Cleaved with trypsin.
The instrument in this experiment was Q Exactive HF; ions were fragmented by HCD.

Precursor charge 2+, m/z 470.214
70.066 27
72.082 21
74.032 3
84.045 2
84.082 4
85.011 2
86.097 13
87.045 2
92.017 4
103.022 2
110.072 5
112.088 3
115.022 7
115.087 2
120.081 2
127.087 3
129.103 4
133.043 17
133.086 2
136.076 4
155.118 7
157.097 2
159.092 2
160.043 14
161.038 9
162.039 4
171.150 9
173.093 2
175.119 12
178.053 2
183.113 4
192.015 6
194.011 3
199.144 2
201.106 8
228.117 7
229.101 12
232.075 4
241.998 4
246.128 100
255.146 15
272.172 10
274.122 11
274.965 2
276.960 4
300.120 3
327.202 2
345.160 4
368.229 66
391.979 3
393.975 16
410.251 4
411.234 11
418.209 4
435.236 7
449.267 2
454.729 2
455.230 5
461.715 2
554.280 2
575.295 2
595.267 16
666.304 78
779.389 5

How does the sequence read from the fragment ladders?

The uncharged mass of the precursor at m/z 470.214 (2+) is 938.413 Da.

For the y series, read from the C-terminus and start from water plus a proton (19.018):
y1 175.119: +156.101 = R
y2 272.172: +97.053 = P
y3 435.236: +163.064 = Y
y4 595.267: +160.031 = C(+57.02)
y5 666.304: +71.037 = A
y6 779.389: +113.085 = L/I
Going from the last y ion to the whole peptide (MH+): 160.03 = C(+57.02)

b series (read from the N-terminus; start 1.007, a proton):
b2 274.122: +273.115 = possibly C(+57.02) + L/I, or S + W (order not shown)
b3 345.160: +71.038 = A

The matching peptide is C[+57.0215]IAC[+57.0215]YPR; 938.410 Da is its calculated mass. Note that the steps do not separate L from I.

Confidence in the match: 0.99
Interpreted peaks:
ion	m/z
imm. P	70.066
imm. L/I	86.097
imm. R-17	112.088
a1	133.043
imm. Y	136.076
y1	175.119
internal-AC[+57.0215]	232.075
a2	246.128
y2-17	255.146
y2	272.172
b2	274.122
b3	345.160
y3-17	418.209
y3	435.236
y4	595.267
y5	666.304
y6	779.389